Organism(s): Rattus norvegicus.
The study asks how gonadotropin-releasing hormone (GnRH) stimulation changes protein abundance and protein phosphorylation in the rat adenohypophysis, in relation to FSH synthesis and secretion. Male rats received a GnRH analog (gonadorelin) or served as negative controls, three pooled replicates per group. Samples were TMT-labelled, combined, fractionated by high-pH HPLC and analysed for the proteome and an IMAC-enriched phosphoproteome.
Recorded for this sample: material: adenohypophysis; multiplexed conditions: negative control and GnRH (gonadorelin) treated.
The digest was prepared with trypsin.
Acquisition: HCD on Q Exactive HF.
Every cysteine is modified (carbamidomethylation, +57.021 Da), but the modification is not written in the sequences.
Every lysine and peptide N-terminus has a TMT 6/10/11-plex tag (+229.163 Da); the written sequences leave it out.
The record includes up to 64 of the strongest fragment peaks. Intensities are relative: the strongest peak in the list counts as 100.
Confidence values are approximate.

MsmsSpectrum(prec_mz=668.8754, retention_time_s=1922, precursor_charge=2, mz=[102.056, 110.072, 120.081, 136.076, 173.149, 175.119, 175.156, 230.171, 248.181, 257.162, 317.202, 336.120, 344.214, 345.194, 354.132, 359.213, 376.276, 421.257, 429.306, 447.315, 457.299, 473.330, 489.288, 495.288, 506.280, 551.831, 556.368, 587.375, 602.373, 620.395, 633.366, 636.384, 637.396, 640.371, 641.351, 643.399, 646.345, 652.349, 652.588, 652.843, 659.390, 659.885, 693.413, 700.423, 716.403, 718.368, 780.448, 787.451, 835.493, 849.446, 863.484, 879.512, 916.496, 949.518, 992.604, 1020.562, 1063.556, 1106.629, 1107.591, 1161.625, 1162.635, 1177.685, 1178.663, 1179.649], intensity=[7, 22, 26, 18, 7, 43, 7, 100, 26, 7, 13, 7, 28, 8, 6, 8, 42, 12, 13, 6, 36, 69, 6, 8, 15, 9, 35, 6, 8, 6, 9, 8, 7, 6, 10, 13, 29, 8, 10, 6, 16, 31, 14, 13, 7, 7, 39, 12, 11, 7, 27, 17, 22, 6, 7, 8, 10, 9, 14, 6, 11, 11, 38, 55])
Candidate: SATINAEFVR, probability 99%
PTMs: only the fixed ones
Theoretical neutral mass: 1335.7350 Da
Mass error: +1.0 ppm
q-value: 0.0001
Protein: Cartilage intermediate layer protein (Cilp, A0ABK0LIQ2)
Protein positions: 296-305
Taxon: Rattus norvegicus
Observed mass: 1335.736 Da
Peak annotations: 102.056 [E immonium], 120.081 [F immonium], 175.119 [y1], 230.171 [cleaved tag], 257.162 [y2-NH3], 317.202 [b1], 421.257 [y3], 489.288 [b3], 602.373 [b4], 787.451 [b6], 916.496 [b7], 949.518 [y8], 1063.556 [b8], 1162.635 [b9]